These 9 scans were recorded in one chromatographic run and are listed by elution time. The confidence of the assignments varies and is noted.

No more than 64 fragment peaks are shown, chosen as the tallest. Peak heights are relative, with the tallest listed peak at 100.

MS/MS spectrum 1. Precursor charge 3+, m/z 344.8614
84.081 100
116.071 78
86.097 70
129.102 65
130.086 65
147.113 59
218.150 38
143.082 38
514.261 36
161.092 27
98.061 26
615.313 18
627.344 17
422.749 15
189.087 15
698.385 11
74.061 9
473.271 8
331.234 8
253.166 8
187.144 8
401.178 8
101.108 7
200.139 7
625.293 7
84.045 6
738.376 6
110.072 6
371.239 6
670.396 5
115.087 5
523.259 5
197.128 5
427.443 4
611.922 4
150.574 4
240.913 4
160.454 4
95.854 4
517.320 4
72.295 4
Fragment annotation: 147.113 = y1 +K; 74.061 = y1(2+); 218.150 = y2 +A; 331.234 = y3 +I; 422.749 = y7(2+); 473.271 = y8(2+) +T; 189.087 = b2 +ST; 129.102 = y1-H2O; 130.086 = y1-NH3; 200.139 = y2-H2O; 161.092 = a2; 371.239 = int. TLR; 401.178 = int. RED; 514.261 = int. LRED; 84.045 = immonium E-H2O; 84.081 = immonium K-NH3; 86.097 = immonium L/I; 101.108 = immonium K
Suggested sequence: STLREDIAK 90%

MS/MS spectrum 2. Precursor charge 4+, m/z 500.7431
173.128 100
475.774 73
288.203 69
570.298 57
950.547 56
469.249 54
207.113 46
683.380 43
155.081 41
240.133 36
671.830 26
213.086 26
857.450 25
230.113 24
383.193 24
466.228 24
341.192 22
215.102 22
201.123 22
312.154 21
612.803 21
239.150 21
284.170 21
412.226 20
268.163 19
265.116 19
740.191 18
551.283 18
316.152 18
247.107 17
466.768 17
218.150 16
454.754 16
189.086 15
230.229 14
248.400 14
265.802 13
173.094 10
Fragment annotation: none
Suggested sequence: unidentified

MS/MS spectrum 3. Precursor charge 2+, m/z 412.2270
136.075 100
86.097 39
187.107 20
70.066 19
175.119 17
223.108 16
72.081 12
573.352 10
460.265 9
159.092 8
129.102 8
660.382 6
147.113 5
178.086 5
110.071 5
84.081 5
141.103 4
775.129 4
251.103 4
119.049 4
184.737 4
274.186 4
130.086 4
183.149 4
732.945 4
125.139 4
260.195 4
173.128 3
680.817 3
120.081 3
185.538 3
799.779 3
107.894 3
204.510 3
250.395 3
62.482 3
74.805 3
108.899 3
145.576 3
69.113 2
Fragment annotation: none
Suggested sequence: unidentified

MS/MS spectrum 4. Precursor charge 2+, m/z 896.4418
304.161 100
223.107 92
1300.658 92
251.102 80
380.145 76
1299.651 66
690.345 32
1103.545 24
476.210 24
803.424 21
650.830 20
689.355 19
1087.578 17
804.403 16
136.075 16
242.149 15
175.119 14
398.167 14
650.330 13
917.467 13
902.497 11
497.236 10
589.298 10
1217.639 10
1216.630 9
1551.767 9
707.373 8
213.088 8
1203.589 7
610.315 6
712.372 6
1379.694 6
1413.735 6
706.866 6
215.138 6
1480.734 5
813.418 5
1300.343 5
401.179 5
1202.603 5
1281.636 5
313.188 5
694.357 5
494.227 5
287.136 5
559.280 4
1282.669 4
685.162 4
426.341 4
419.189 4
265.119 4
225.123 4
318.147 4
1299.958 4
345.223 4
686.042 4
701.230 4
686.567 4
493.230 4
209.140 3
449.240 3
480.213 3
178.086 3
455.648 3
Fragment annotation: none
Suggested sequence: not identified

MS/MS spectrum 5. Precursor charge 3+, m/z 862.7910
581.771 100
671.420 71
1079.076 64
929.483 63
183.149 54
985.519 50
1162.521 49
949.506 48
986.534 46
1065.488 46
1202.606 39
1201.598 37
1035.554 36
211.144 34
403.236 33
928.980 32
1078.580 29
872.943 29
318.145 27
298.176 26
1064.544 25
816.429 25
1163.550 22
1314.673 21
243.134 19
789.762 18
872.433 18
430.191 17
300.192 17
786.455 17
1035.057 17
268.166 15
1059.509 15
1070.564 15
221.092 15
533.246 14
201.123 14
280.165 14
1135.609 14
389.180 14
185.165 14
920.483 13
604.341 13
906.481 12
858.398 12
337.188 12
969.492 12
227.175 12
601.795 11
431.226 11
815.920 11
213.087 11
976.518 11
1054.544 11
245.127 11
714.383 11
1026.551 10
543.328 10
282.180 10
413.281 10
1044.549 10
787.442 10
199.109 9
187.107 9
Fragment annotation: none
Suggested sequence: no peptide assigned

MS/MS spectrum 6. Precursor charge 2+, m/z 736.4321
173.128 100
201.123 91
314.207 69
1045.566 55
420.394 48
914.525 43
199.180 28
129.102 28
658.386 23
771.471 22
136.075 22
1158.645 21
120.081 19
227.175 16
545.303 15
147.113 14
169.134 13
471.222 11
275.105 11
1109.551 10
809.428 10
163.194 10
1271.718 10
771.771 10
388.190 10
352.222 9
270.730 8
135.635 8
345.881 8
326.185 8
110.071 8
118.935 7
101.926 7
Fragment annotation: none
Suggested sequence: no peptide assigned

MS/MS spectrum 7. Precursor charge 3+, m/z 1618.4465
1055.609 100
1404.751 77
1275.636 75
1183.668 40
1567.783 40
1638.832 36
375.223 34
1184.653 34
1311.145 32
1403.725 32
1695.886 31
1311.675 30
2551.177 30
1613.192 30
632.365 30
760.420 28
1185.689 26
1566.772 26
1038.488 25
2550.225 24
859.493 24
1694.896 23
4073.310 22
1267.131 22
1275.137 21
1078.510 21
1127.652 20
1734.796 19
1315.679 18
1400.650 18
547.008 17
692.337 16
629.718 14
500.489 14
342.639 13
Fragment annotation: none
Suggested sequence: unidentified

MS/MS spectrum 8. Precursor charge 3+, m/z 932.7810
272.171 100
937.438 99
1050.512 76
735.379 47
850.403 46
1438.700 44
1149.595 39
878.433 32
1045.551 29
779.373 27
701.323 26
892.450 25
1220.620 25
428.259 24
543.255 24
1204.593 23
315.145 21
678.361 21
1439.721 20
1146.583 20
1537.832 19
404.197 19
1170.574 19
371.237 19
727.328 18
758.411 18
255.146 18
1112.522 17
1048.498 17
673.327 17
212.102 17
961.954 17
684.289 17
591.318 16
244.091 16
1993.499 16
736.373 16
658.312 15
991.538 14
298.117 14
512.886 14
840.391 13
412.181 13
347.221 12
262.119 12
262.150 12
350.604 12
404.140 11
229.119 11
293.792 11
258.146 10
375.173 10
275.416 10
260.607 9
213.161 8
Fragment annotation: none
Suggested sequence: no confident match

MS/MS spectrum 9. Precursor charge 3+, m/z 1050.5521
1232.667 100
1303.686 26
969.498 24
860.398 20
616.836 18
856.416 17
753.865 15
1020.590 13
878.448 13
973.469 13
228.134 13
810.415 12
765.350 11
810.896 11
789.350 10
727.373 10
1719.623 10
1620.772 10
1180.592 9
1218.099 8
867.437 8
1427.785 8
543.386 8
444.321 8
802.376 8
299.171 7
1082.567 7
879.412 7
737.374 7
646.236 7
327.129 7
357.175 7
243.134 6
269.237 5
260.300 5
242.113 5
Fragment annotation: none
Suggested sequence: not identified

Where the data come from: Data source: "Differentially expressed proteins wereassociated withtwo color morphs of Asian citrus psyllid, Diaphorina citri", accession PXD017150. The sample material stems from Diaphorina citri. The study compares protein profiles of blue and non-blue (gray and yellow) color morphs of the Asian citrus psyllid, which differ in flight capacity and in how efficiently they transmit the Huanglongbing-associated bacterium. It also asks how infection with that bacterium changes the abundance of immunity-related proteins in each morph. Whole psyllids cryoground, TCA/acetone precipitation, urea/TEAB resuspension, DTT reduction, MMTS alkylation, trypsin digestion, MCX SPE cleanup; LC-MS/MS on a Q Exactive. Digest: trypsin. The data come from Q Exactive.